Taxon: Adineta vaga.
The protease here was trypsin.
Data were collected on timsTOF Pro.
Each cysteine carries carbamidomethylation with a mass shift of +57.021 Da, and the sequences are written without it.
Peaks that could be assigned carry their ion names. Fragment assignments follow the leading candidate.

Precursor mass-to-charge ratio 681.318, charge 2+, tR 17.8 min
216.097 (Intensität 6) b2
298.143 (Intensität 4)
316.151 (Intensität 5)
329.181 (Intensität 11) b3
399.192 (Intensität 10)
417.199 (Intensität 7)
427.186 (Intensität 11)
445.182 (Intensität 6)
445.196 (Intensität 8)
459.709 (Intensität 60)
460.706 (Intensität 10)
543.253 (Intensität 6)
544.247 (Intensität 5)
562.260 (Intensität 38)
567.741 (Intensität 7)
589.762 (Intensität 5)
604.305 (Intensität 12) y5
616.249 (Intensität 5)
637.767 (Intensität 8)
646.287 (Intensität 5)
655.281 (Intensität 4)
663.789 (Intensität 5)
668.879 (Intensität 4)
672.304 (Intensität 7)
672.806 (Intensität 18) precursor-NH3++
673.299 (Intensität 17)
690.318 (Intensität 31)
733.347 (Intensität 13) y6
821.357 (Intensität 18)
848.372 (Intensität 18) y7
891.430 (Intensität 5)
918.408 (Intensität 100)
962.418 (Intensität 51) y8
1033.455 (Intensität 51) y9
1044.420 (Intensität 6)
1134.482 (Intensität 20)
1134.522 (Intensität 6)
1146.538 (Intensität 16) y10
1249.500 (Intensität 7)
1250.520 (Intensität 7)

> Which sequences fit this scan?
- TNLANDEQDSVR (confidence 99%)

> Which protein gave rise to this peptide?
Phosphatase PP2A regulatory subunit A/Splicing factor 3B subunit 1-like HEAT repeat domain-containing protein (EDS130_LOCUS593, A0A813MLZ9, Adineta ricciae), residues 212 to 223 (not unique: other genes encoding it, 4).

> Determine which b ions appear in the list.
b2 and b3.

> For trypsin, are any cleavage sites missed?
None.

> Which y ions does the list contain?
y5, y6, y7, y8, y9 and y10.